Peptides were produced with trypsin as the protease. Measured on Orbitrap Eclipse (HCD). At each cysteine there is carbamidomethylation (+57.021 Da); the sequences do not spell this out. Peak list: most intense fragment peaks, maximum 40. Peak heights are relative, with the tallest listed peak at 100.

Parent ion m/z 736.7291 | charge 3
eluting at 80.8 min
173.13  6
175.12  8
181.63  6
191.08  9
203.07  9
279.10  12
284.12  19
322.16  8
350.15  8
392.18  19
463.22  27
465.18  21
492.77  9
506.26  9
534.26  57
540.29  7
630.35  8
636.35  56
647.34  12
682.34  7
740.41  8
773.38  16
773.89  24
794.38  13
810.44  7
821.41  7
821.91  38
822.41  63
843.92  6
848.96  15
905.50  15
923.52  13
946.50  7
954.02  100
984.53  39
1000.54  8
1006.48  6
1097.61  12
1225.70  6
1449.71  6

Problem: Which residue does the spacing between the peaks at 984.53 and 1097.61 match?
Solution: The interval measures 113.08 and matches leucine or isoleucine (L/I), residue mass 113.08.

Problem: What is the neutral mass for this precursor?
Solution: 2207.165 Da, the result of (m/z minus 1.00728) times 3.

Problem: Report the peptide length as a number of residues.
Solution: 19 residues.

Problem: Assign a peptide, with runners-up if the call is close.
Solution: DSVPLDDQLKLPFTVVHER
Conf.: high
Lower-ranked matches: nothing close

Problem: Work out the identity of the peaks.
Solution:
175.12: y1 +R
540.29: y4 +VHE
740.41: y6 +TV
984.53: y8 +PF
492.77: y8++
1097.61: y9 +L
1225.70: y10 +K
848.96: y14++
905.50: y15++ +L
954.02: y16++ +P
636.35: y16+++
203.07: b2 +DS
284.12: b3-H2O
682.34: int. PLDDQL